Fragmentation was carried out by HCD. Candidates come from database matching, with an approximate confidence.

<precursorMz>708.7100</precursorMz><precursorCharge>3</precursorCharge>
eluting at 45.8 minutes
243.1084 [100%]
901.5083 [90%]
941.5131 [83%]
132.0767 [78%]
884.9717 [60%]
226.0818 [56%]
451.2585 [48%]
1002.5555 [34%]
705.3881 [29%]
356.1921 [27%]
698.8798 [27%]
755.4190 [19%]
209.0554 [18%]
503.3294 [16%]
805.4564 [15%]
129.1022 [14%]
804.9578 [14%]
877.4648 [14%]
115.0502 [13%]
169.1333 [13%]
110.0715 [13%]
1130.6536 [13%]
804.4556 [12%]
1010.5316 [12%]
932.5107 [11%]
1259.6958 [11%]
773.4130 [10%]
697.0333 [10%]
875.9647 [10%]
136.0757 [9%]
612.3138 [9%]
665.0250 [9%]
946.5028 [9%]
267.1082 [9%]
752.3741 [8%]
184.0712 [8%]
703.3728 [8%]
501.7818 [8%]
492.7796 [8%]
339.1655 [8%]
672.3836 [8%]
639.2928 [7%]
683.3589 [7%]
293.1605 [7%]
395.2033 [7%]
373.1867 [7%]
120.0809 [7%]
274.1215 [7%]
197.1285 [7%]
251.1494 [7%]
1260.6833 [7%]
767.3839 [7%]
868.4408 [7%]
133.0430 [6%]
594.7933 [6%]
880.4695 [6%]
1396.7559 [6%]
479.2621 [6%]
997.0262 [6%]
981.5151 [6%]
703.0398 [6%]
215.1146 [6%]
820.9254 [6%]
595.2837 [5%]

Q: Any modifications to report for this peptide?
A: Yes, carbamidomethylation on C4.

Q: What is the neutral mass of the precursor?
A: 2123.108 Da = 3 × (m/z − 1.00728).

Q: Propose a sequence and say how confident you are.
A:
1. NQLC(+57.02)VLHEKTPVSDRVTK	99%

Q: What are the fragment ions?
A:
y4	503.3294
y6	705.3881
y7	804.4556
y8	901.5083
y8^2	451.2585
y9	1002.5555
y9^2	501.7818
y10	1130.6536
y11	1259.6958
y12	1396.7559
y12^2	698.8798
y13^2	755.4190
y14^2	804.9578
y15^2	884.9717
y16^2	941.5131
b2	243.1084
b3	356.1921
b10^2	612.3138
y1-18	129.1022
y9-18^2	492.7796
y15-18^2	875.9647
y16-18^2	932.5107
y17-17^2	997.0262
b2-17	226.0818
b3-17	339.1655
a2	215.1146
precursor-17^3	703.0398
int PV-28	169.1333
int PV	197.1285
int LH	251.1494
int HE	267.1082
int LC(+57.02)	274.1215
int LC(+57.02)V	373.1867
int HEK	395.2033
int VLHE	479.2621
H immonium	110.0715
C(cam) immonium	133.0430
precursor-17^3 M+1	703.3728
y14^2 M+1	805.4564

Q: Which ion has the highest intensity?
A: m/z 243.1084 is b2: the first 2 residues (NQ), charge 1+.

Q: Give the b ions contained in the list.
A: b2, b3 and b10.

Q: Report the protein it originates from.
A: Albumin (ALB, P02768), residues 482 to 499.

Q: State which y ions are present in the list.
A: y4, y6, y7, y8, y9, y10, y11, y12, y13, y14, y15 and y16.